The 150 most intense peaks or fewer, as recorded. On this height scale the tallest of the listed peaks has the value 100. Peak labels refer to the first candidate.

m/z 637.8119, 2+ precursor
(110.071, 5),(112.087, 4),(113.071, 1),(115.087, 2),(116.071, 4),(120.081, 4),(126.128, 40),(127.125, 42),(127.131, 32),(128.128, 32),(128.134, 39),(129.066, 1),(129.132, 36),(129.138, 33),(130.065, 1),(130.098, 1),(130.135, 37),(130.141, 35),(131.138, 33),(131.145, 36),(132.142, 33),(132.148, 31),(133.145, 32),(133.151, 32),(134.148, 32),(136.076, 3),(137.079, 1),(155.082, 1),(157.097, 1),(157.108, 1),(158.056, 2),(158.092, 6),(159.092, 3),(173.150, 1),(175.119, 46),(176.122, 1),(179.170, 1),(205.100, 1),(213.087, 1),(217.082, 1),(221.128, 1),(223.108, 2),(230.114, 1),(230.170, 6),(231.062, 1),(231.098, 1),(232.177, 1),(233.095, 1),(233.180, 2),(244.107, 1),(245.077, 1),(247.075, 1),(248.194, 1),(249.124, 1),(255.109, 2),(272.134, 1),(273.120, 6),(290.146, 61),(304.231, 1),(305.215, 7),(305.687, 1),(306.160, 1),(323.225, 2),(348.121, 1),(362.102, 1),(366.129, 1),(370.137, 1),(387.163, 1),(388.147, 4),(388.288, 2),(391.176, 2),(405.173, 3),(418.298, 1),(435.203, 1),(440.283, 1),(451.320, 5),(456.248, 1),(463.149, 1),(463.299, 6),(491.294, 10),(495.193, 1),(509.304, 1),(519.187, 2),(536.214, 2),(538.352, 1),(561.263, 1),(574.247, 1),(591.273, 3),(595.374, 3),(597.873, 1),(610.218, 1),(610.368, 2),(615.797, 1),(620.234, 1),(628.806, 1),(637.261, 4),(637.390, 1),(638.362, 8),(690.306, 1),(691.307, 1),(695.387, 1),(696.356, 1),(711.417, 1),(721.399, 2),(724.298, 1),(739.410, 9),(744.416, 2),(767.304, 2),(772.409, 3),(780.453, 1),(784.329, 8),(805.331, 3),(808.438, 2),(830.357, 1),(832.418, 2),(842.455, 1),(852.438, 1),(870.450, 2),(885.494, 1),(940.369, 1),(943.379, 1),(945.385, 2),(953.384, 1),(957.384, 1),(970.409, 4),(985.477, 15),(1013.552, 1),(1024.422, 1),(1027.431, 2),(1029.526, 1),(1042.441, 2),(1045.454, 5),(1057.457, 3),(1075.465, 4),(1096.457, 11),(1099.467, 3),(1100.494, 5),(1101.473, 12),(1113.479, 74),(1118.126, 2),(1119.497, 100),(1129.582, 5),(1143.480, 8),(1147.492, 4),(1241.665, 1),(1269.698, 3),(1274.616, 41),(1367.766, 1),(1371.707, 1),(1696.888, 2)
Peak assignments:
175.119 → y1 +R
290.146 → y2 +D
405.173 → y3 +D
536.214 → y4 +M
784.329 → y6 +FT
491.294 → b1 +(tmtpro)-W
739.410 → b3 +FT
870.450 → b4 +M
985.477 → b5 +D
1100.494 → b6 +D
157.108 → y1-H2O
158.092 → y1-NH3
272.134 → y2-H2O
273.120 → y2-NH3
387.163 → y3-H2O
388.147 → y3-NH3
519.187 → y4-NH3
620.234 → y5-NH3
767.304 → y6-NH3
721.399 → b3-H2O
852.438 → b4-H2O
463.299 → a1
610.368 → a2
711.417 → a3
842.455 → a4
628.806 → p-H2O++
1274.616 → p
348.121 → internal TMD
362.102 → internal MDD
463.149 → internal TMDD
495.193 → internal FTMD
112.087 → immonium R-NH3
120.081 → immonium F
159.092 → immonium W
305.215 → tag ion
126.128 → tag reporter
127.125 → tag reporter
127.131 → tag reporter
128.128 → tag reporter
128.134 → tag reporter
129.132 → tag reporter
129.138 → tag reporter
130.135 → tag reporter
130.141 → tag reporter
131.138 → tag reporter
131.145 → tag reporter
132.142 → tag reporter
132.148 → tag reporter
133.145 → tag reporter
133.151 → tag reporter
134.148 → tag reporter
176.122 → y1 isotope
Leading candidate: (tmtpro)-WFTMDDR (confidence 99%)
Modified residues: a TMTpro tag on the N-terminus | Mass error: +0.5 ppm | Matched intensity: 69% | Measured neutral mass: 1273.609 Da | Residues the ladder does not order: F2-T3

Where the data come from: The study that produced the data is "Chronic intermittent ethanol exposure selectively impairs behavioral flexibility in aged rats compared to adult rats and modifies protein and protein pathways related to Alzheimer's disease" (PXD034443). The sample analysed here came from Rattus norvegicus. Recorded for this sample: material: hippocampus; time: young adult (8 weeks old at start); tmt mix: ethanol gavage and water gavage rats; fraction: 7. Enzymatic digestion was performed using trypsin. Spectrometer: Q Exactive HF.